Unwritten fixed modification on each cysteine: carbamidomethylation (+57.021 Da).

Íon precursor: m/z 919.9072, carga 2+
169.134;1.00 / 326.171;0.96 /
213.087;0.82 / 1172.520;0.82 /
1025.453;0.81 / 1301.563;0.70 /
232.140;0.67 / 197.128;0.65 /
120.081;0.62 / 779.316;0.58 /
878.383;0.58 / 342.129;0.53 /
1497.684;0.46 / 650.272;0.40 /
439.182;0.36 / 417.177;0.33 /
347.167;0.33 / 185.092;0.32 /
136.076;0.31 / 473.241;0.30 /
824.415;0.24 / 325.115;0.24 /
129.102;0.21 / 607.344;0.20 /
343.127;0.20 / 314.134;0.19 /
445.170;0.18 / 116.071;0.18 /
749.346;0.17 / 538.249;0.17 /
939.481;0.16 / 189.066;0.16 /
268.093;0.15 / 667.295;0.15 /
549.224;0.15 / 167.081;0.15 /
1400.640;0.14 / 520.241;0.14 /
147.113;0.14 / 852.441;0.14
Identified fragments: y2+ +GR 232.140, y3+ +D 347.167, y5+ +SD 549.224, y6+ +T 650.272, y7+ +E 779.316, y8+ +V 878.383, y9+ +F 1025.453, y10+ +F 1172.520, y11+ +E 1301.563, y12+ +V 1400.640, y13+ +P 1497.684, y13++ 749.346, b2+ +(+26.02)-EG 213.087, b3+ +E 342.129, b4+ +P 439.182, b5+ +V 538.249, b6+ +E 667.295, y4-NH3+ 445.170, b5-H2O+ 520.241, a2+ 185.092, a3+ 314.134, internal PV-CO 169.134, internal PV 197.128, internal EPV 326.171, internal PVEF 473.241, imm. F 120.081
ID: (+26.02)-EGEPVEFFVETSDDGR
Estimated confidence: 0.90
Mods: an acetaldehyde adduct on the N-terminus
Calculated mass: 1837.8006 Da
Share of listed intensity explained: 81%
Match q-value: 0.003
Neutral mass: 1837.800 Da
Order not shown by the fragments: E1-G2, S12-D13, G15-R16

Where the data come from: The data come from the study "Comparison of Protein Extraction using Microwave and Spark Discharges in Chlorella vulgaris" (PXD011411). This sample is of Chlorella vulgaris origin. Sample conditions: material: whole cells; treatment: spark discharge; extract: pellet; time: directly processed. Digested with trypsin. The instrument was Q Exactive, and the fragmentation method was HCD.